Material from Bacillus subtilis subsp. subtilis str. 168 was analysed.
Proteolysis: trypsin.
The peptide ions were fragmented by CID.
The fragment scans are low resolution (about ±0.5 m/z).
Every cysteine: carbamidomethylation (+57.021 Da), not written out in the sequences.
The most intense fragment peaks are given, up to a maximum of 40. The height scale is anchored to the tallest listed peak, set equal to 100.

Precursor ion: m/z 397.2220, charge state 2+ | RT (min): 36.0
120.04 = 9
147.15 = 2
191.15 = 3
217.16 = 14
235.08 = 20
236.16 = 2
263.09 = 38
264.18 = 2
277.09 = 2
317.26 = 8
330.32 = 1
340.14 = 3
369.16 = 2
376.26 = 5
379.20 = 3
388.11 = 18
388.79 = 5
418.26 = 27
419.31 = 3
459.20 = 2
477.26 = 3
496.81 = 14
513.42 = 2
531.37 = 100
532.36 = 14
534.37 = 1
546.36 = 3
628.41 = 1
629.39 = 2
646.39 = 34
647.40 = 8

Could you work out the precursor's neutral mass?
Taking the proton mass 1.00728 off the m/z and then multiplying by 2 gives 792.429 Da.

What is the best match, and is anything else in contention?
FDITGLK - 99%

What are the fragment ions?
m/z 531.37: y5
m/z 263.09: b2
m/z 646.39: y6
m/z 418.26: y4
m/z 235.08: a2
m/z 388.11: prec-H2O++
m/z 532.36: y5 iso1
m/z 647.40: b6
m/z 317.26: y3
m/z 376.26: b3
m/z 477.26: b4
m/z 419.31: y4 iso1
m/z 459.20: b4-H2O
m/z 147.15: y1
m/z 628.41: y6-H2O
m/z 534.37: b5

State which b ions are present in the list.
b2, b3, b4, b5 and b6.

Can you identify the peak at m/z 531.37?
Identity of m/z 531.37: y5 - the last 5 residues (ITGLK), charge 1+.

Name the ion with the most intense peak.
The signal at m/z 531.37 corresponds to y5, namely the last 5 residues (ITGLK), charge 1+.